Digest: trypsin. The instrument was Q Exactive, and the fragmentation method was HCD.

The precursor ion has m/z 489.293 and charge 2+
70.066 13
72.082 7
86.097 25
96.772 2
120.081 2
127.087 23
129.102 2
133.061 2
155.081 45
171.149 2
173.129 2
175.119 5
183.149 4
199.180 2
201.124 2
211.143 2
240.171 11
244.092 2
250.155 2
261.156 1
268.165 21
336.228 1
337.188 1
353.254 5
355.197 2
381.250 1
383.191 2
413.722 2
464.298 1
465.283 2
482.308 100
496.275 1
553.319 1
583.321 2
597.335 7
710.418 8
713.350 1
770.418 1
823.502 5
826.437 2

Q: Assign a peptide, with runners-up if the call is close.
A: GPIIDPPIR
Chance of being right: 99%

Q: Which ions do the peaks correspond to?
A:
y1 +R 175.119
y4 +PPI 482.308
y5 +D 597.335
y6 +I 710.418
y7 +I 823.502
b2 +GP 155.081
b3 +I 268.165
b4 +I 381.250
b5 +D 496.275
y4-18 464.298
y4-17 465.283
b3-18 250.155
a2 127.087
a3 240.171
a4 353.254
internal PI-28 183.149
internal PI 211.143
imm. P 70.066
imm. L/I 86.097

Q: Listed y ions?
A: y1, y4, y5, y6 and y7.

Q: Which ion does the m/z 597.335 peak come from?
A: m/z 597.335 corresponds to y5, i.e. the last 5 residues (DPPIR), charge 1+.

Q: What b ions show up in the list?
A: b2, b3, b4 and b5.

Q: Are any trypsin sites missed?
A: There are none.